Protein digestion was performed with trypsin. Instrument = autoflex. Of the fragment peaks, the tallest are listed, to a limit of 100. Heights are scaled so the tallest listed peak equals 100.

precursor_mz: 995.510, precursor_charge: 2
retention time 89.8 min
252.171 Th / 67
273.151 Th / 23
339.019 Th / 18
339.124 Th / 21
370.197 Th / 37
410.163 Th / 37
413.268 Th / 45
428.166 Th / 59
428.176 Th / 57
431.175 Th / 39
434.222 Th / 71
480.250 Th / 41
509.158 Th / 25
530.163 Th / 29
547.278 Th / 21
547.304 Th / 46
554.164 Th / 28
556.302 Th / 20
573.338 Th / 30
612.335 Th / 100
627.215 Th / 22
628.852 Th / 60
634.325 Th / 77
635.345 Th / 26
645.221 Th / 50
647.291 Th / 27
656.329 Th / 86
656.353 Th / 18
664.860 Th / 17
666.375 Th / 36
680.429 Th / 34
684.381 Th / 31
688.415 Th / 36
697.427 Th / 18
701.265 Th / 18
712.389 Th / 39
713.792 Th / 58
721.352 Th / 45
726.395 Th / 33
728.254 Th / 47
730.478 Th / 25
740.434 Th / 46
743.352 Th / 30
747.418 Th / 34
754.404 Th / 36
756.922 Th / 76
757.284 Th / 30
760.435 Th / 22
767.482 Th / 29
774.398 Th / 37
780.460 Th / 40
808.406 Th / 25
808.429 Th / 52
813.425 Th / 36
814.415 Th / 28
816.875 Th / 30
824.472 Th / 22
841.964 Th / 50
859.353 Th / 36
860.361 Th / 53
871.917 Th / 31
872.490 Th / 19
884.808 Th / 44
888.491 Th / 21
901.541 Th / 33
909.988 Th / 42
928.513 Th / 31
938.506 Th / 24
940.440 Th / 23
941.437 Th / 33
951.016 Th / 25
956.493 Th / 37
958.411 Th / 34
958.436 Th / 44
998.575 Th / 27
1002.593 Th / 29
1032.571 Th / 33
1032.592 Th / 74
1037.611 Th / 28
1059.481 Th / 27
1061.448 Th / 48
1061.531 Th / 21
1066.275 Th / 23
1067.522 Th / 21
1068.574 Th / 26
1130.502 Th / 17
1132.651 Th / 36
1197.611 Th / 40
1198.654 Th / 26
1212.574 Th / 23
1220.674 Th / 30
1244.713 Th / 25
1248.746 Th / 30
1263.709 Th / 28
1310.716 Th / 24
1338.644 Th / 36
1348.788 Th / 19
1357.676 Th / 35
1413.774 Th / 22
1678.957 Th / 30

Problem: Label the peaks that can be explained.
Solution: 434.222 [y4], 547.304 [y5], 634.325 [y6], 747.418 [y7], 1032.592 [y10], 428.176 [b5], 645.221 [b7], 859.353 [b9], 958.436 [b10], 1059.481 [b11], 1130.502 [b12], 808.429 [y16-H2O 2+], 339.124 [b4-H2O], 410.163 [b5-H2O], 627.215 [b7-H2O], 728.254 [b8-H2O]

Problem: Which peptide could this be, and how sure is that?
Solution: DGPSAGC(+57.02)TIVTALLSLAMGR (firm, 99%)

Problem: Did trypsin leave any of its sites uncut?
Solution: Missed cleavages: none.

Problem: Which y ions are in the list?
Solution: y4, y5, y6, y7 and y10.

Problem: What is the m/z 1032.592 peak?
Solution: m/z 1032.592: y10, the last 10 residues (TALLSLAMGR), charge 1+.